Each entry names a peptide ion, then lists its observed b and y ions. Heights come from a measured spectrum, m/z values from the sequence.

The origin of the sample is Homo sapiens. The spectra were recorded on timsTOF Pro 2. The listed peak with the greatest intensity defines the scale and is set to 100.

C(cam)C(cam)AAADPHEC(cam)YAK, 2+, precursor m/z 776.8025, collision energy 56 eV
321.069	97	b2
381.213	27	y3
392.106	47	b3
463.143	29	b4
534.180	28	b5
541.244	84	y4
649.207	25	b6
670.286	100	y5
746.260	13	b7
807.345	83	y6
883.319	16	b8
904.398	75	y7
1012.361	23	b9
1019.425	14	y8
1090.462	28	y9
1161.499	15	y10
1172.392	16	b10
1232.536	17	y11
1335.455	3	b11
1392.567	22	y12
1406.492	14	b12

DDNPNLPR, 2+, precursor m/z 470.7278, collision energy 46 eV
272.172	100	y2
385.256	23	y3
499.299	22	y4
596.352	49	y5
710.394	9	y6

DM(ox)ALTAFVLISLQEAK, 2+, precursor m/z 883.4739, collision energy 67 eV
263.070	100	b2
334.107	100	b3
347.193	80	y3
475.251	71	y4
548.238	79	b5
588.335	73	y5
619.276	47	b6
675.367	40	y6
766.344	45	b7
788.451	59	y7
901.535	8	y8
1000.604	64	y9
1218.709	20	y11
1319.757	9	y12

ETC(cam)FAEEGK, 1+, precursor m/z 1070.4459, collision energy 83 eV
391.128	100	b3
462.219	38	y4
533.257	79	y5
609.234	20	b5
840.356	53	y7
941.403	38	y8

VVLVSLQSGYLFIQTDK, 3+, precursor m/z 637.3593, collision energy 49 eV
262.140	78	y2
312.228	93	b3
363.187	85	y3
411.297	78	b4
491.246	96	y4
604.330	100	y5
751.398	93	y6
826.503	74	b8
864.483	82	y7

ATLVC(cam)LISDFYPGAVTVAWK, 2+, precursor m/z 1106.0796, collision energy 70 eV
286.176	26	b3
333.192	100	y2
385.245	48	b4
404.229	87	y3
503.298	85	y4
545.275	31	b5
604.345	73	y5
658.359	87	b6
703.414	44	y6
771.443	61	b7
774.451	42	y7
831.472	36	y8
928.525	35	y9
973.502	41	b9
1091.588	86	y10
1120.571	59	b10
1238.657	37	y11
1353.684	68	y12
1440.716	69	y13
1553.800	52	y14
1666.884	33	y15

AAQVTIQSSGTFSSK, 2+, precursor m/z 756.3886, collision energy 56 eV
271.140	36	b3
321.177	47	y3
370.208	29	b4
468.245	64	y4
471.256	13	b5
569.293	25	y5
626.314	53	y6
713.346	55	y7
800.378	100	y8
928.437	30	y9
1041.521	57	y10
1142.569	35	y11
1241.637	29	y12
1369.696	14	y13

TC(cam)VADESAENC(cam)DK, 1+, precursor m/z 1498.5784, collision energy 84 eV
361.154	61	b3
422.170	81	y3
432.191	55	b4
536.213	41	y4
547.218	43	b5
665.256	100	y5
676.261	79	b6
736.293	52	y6
763.293	49	b7
823.325	65	y7
834.330	27	b8
952.368	42	y8
963.372	54	b9
1067.395	59	y9
1077.415	42	b10
1138.432	55	y10
1237.446	8	b11
1237.500	40	y11
1352.473	30	b12
1397.531	62	y12

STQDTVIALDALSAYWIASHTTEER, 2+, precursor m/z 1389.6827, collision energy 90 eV
432.173	44	b4
533.220	46	b5
534.252	43	y4
632.289	62	b6
745.373	90	b7
772.358	63	y6
816.410	100	b8
859.390	79	y7
930.428	62	y8
1043.512	56	y9
1044.521	20	b10
1115.558	44	b11
1229.591	30	y10
1392.654	11	y11
1463.691	50	y12
1550.723	31	y13
1663.807	9	y14
1734.845	26	y15
1735.854	23	b16
1849.871	70	y16
1962.956	59	y17

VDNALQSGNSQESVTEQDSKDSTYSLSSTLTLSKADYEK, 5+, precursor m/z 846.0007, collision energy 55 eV
276.155	87	y2
329.146	93	b3
400.183	80	b4
439.219	76	y3
513.267	57	b5
554.246	44	y4
625.283	61	y5
634.840	65	y11²⁺
641.325	49	b6
678.356	49	y12²⁺
721.872	65	y13²⁺
753.378	95	y6
785.379	53	b8
821.930	60	y15²⁺
840.410	69	y7
953.494	51	y8
986.454	61	b10
1054.542	100	y9
1055.015	64	y19²⁺
1059.483	68	b20²⁺
1160.512	25	b22²⁺
1167.626	66	y10
1220.092	73	y22²⁺
1268.673	79	y11
1355.705	30	y12
1399.167	55	y25²⁺
1442.737	17	y13
1530.703	9	b15
1555.821	19	y14
1642.853	42	y15
1721.305	9	y31²⁺
1805.917	9	y16
1993.996	29	y18

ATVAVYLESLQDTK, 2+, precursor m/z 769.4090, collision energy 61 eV
272.160	100	b3
343.198	49	b4
363.187	21	y3
691.362	78	y6
820.405	40	y7
847.456	9	b8
933.489	74	y8
1096.552	30	y9

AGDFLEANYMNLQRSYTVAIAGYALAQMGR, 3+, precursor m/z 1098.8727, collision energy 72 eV
232.140	57	y2
244.093	84	b3
363.181	61	y3
391.161	58	b4
504.245	35	b5
562.277	16	y5
633.288	43	b6
675.361	30	y6
704.325	17	b7
746.398	83	y7
818.368	7	b8
909.461	38	y8
966.483	58	y9
1035.052	70	y19²⁺
1037.489	100	b18²⁺
1037.520	62	y10
1092.073	7	y20²⁺
1150.604	42	y11
1157.593	58	y21²⁺
1221.641	58	y12
1239.125	50	y22²⁺
1296.146	80	y23²⁺
1320.709	36	y13
1331.665	73	y24²⁺
1396.186	46	y25²⁺
1421.757	30	y14
1452.728	48	y26²⁺
1526.263	27	y27²⁺
1584.820	36	y15
1671.852	18	y16
1710.790	36	b15

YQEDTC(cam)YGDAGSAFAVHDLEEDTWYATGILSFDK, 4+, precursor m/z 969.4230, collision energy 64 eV
262.140	45	y2
292.129	70	b2
390.219	41	y7²⁺
409.208	52	y3
421.172	41	b3
476.261	62	y9²⁺
496.240	35	y4
536.199	23	b4
557.793	36	y10²⁺
609.324	64	y5
637.246	55	b5
701.356	12	y12²⁺
722.408	33	y6
779.430	44	y7
797.277	39	b6
880.477	49	y8
951.515	100	y9
960.340	41	b7
1017.362	17	b8
1114.578	65	y10
1132.389	35	b9
1155.550	13	y20²⁺
1237.490	31	b22²⁺
1264.603	14	y22²⁺
1300.657	18	y11
1347.479	28	b12
1372.148	23	y25²⁺
1401.705	23	y12

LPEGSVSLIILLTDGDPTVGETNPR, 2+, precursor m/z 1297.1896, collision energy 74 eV
272.172	29	y2
340.187	59	b3
397.208	58	b4
484.240	41	b5
583.309	45	b6
670.341	40	b7
673.326	31	y6
783.425	23	b8
873.442	30	y8
896.509	11	b9
970.495	100	y9
1009.593	86	b10
1085.522	15	y10
1122.677	24	b11
1142.544	44	y11
1235.761	17	b12
1257.571	25	y12
1336.809	22	b13
1358.618	35	y13
1471.702	28	y14
1584.786	24	y15
1697.870	23	y16
1810.954	10	y17
1924.039	11	y18